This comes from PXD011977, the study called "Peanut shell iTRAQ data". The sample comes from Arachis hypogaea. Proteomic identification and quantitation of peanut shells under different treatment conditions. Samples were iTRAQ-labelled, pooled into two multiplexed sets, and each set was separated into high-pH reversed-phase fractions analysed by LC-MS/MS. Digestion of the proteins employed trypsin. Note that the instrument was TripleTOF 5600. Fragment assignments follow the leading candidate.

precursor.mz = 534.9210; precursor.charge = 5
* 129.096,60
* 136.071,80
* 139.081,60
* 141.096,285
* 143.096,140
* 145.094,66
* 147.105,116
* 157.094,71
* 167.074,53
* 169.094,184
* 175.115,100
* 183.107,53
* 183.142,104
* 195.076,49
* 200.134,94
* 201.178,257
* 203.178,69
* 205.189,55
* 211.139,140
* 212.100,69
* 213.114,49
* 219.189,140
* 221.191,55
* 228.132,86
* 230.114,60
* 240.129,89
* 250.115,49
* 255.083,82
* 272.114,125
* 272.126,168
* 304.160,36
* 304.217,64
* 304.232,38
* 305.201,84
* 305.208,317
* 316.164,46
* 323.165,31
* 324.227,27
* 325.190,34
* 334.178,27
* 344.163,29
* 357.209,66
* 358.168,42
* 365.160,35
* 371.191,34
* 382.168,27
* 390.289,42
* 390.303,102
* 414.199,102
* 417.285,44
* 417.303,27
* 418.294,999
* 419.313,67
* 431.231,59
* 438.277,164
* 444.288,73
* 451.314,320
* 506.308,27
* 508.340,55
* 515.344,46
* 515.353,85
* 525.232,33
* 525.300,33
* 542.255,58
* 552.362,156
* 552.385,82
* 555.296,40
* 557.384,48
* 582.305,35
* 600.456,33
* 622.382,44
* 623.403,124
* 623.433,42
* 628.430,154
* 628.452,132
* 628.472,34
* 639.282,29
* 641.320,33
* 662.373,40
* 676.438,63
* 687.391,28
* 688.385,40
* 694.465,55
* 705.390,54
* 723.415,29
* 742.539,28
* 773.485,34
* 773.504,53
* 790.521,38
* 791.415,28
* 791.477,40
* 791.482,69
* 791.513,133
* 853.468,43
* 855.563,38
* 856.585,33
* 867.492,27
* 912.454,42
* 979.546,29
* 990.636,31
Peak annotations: 451.314 [y(1)], 552.362 [y(2)], 623.403 [y(3)], 791.482 [y(5)], 418.294 [b(1)], 515.353 [b(2)], 628.430 [b(3)], 855.563 [b(5)], 676.438 [y(4)-H2O], 773.485 [y(5)-H2O], 390.303 [a(1)], 324.227 [int(PII)], 358.168 [int(TQQ)], 371.191 [int(VVGD)], 542.255 [int(PSTQQ)], 641.320 [int(PSTQQV)], 305.208 [whole tag]
Putative IDs:
  (+304.21)-IPIINPSTQQVVGDIPAATK(+304.21), probability 0.90
Modified residues: an iTRAQ 8-plex tag on the N-terminus and an iTRAQ 8-plex tag on K20
Molecular formula: C106[13C]14H204N30[15N]2O35
Theoretical neutral mass: 2669.5577 Da
Explained intensity: 32%
Cleavages seen: 8 of 19
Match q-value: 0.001
Measured neutral mass: 2669.569 Da
Order not shown by the fragments: I4-N5, P6-I15, P16-A17